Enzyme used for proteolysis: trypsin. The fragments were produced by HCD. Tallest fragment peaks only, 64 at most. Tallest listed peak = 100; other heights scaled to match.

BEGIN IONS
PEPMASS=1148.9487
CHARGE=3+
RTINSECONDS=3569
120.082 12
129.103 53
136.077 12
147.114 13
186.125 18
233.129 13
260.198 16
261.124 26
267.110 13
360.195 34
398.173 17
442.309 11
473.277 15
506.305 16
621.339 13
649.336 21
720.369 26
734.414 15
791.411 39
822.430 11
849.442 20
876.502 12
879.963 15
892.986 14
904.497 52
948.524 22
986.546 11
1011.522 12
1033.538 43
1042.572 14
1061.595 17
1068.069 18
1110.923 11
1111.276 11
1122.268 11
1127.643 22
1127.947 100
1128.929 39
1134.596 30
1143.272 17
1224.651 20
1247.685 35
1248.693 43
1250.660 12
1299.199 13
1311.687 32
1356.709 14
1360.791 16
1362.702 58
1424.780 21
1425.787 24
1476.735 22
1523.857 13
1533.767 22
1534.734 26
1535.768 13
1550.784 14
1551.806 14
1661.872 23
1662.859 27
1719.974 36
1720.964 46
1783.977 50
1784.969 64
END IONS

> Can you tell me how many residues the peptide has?
Peptide length = 30 residues.

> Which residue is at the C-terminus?
Lysine, written K.

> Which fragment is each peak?
129.103 y1-H2O
136.077 imm Y
147.114 y1
186.125 internal GK
233.129 internal PY-CO
260.198 y2
261.124 internal PY
360.195 internal PYV
442.309 y4-CH4SO
473.277 internal PYVI
506.305 y4
621.339 y5
649.336 b5
720.369 b6
734.414 y6
791.411 b7
822.430 b15-H2O^2+
849.442 y7
876.502 a8
879.963 b16^2+
904.497 b8
948.524 y8
1033.538 b9
1061.595 y9
1134.596 b10
1143.272 precursor-NH3^3+
1224.651 y10
1247.685 b11
1248.693 b11 isotope
1311.687 y11
1360.791 y12-CH4SO
1362.702 b12
1424.780 y12
1425.787 y12 isotope
1476.735 b13
1523.857 y13
1533.767 b14
1661.872 b15
1719.974 y15-CH4SO
1720.964 y15-CH4SO isotope
1783.977 y15
1784.969 y15 isotope

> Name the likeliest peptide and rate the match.
DRTYLAALETLDNGKPYVISYLVDLDM(ox)VLK
Conf.: near certain

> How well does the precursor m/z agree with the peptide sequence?
The m/z calculates to 1148.9372, so the error is +10.0 ppm.

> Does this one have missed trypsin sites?
1 missed, following R2.

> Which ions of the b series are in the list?
b5, b6, b7, b8, b9, b10, b11, b12, b13, b14, b15 and b16.